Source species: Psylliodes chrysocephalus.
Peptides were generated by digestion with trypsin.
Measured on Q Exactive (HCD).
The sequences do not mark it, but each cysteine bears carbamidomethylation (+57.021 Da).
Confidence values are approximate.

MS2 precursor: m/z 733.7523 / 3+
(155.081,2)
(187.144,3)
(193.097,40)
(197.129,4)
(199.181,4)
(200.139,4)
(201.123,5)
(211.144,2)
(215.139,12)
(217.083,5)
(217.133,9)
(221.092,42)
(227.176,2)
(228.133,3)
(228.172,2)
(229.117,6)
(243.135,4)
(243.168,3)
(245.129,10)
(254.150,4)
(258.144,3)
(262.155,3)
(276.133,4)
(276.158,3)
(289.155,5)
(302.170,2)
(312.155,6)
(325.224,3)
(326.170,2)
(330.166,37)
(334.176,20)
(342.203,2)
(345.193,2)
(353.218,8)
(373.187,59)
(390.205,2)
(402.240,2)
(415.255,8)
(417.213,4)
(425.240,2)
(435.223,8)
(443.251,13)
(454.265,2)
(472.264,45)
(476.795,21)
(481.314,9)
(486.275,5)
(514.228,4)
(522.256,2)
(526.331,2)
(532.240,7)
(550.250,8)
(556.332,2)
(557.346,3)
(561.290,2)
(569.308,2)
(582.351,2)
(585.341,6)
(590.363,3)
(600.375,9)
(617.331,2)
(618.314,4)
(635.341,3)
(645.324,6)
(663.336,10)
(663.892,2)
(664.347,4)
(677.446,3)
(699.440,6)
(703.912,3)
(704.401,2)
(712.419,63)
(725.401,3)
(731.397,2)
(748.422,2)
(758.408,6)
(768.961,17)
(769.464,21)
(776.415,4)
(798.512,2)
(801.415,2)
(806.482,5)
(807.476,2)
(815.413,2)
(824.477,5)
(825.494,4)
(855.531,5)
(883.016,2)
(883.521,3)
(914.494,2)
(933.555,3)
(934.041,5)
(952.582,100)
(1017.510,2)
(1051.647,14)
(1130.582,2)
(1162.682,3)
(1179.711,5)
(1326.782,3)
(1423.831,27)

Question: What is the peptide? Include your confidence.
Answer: GYLTDIIPFQVPGVVKPVEK
Confidence in the match: 99%

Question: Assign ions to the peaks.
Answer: 276.158 = y2, 600.375 = y5, 699.440 = y6, 798.512 = y7, 855.531 = y8, 952.582 = y9, 476.795 = y9++, 1051.647 = y10, 526.331 = y10++, 1179.711 = y11, 590.363 = y11++, 1326.782 = y12, 663.892 = y12++, 1423.831 = y13, 712.419 = y13++, 768.961 = y14++, 883.016 = y16++, 221.092 = b2, 334.176 = b3, 435.223 = b4, 550.250 = b5, 663.336 = b6, 776.415 = b7, 258.144 = y2-H2O, 454.265 = y4-H2O, 1162.682 = y11-NH3, 703.912 = y13-NH3++, 417.213 = b4-H2O, 532.240 = b5-H2O, 645.324 = b6-H2O, 758.408 = b7-H2O, 1130.582 = b10-H2O, 193.097 = a2, 522.256 = a5, 635.341 = a6, 748.422 = a7, 155.081 = internal PG, 187.144 = internal LT-CO, 197.129 = internal VP, 199.181 = internal II-CO, 200.139 = internal QV-CO, 201.123 = internal DI-CO, 211.144 = internal IP, 215.139 = internal LT, 217.083 = internal TD, 217.133 = internal PF-CO, 227.176 = internal II, 228.133 = internal QV, 228.172 = internal VK, 229.117 = internal DI, 245.129 = internal PF, 254.150 = internal VPG, 276.133 = internal FQ, 312.155 = internal LTD-H2O, 325.224 = internal VKP, 326.170 = internal PVE, 330.166 = internal LTD, 342.203 = internal DII, 353.218 = internal VPGV, 373.187 = internal PFQ, 443.251 = internal LTDI, 481.314 = internal PGVVK, 569.308 = internal PFQVP, 769.464 = y14++ isotope, 883.521 = y16++ isotope